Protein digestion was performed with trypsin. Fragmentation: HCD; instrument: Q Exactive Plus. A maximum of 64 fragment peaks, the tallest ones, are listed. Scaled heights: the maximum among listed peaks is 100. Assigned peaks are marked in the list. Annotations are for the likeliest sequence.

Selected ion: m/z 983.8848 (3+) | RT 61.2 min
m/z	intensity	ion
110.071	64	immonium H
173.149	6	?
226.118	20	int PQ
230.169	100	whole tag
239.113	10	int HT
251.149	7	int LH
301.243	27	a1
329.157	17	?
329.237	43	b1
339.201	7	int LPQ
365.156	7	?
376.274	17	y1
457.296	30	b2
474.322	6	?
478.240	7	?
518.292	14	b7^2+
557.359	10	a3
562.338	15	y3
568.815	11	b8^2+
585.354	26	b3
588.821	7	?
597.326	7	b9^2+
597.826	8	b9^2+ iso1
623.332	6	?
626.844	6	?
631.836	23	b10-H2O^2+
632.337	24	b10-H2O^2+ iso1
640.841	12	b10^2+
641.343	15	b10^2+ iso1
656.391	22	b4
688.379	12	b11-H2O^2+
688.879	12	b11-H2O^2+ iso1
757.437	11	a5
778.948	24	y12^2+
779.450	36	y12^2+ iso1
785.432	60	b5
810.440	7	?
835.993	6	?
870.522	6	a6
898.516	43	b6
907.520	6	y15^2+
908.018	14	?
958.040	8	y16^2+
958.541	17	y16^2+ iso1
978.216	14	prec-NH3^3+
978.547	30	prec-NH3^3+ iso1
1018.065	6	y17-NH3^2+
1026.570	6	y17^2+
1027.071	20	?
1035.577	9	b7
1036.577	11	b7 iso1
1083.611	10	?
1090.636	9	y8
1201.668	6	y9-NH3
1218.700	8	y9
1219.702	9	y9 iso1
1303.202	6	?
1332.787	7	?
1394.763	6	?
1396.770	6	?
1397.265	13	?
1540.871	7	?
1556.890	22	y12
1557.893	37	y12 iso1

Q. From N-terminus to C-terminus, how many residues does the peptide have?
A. 23 residues in total.

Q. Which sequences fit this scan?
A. (tmt)-VQQAELHTGSLPQIQSTALRGEK(tmt)
Est. probability: 0.99
Other candidates: nothing close